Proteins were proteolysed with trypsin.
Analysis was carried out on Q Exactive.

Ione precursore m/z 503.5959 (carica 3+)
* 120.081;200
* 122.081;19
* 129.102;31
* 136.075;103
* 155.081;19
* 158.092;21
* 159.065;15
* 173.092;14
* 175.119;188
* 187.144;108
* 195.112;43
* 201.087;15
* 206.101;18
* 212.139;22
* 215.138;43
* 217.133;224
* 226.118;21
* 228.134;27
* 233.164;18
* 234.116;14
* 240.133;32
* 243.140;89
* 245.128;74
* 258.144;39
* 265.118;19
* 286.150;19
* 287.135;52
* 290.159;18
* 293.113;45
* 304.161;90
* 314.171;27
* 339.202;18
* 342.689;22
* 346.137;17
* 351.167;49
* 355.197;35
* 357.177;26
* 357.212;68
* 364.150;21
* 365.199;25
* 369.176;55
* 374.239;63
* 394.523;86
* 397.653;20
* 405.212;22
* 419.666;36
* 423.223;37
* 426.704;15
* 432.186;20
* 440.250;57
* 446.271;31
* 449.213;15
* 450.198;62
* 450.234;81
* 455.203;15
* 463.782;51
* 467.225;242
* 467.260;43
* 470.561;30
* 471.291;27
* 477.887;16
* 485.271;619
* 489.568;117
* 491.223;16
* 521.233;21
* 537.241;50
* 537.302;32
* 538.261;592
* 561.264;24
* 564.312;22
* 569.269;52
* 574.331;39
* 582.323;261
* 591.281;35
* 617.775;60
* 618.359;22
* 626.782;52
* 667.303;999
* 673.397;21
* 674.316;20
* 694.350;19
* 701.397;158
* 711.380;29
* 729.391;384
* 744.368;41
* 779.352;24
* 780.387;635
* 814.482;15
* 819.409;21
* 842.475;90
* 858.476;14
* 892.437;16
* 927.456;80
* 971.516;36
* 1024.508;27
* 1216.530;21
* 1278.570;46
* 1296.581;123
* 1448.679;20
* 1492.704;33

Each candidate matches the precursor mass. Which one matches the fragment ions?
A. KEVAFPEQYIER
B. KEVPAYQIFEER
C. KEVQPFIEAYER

Pick C, KEVQPFIEAYER. Count the b and y ions that match: 4 for A, 4 for B and 18 for C.

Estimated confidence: 99%
Peaks accounted for: 175.119 [y1]; 304.161 [y2]; 467.225 [y3]; 234.116 [y3++]; 538.261 [y4]; 667.303 [y5]; 780.387 [y6]; 927.456 [y7]; 1024.508 [y8]; 258.144 [b2]; 357.212 [b3]; 485.271 [b4]; 243.140 [b4++]; 582.323 [b5]; 729.391 [b6]; 365.199 [b6++]; 842.475 [b7]; 971.516 [b8]; 158.092 [y1-NH3]; 286.150 [y2-H2O]; 287.135 [y2-NH3]; 449.213 [y3-H2O]; 450.198 [y3-NH3]; 521.233 [y4-NH3]; 240.133 [b2-H2O]; 339.202 [b3-H2O]; 467.260 [b4-H2O]; 564.312 [b5-H2O]; 711.380 [b6-H2O]; 701.397 [a6]; 814.482 [a7]; 173.092 [EA-CO internal]; 201.087 [EA internal]; 217.133 [PF-CO internal]; 226.118 [QP internal]; 228.134 [VQ internal]; 245.128 [PF internal]; 265.118 [YE-CO internal]; 293.113 [YE internal]; 314.171 [IEA internal]; 346.137 [EAY-H2O internal]; 357.177 [EVQ internal]; 364.150 [EAY internal]; 120.081 [imm(F)]; 136.075 [imm(Y)]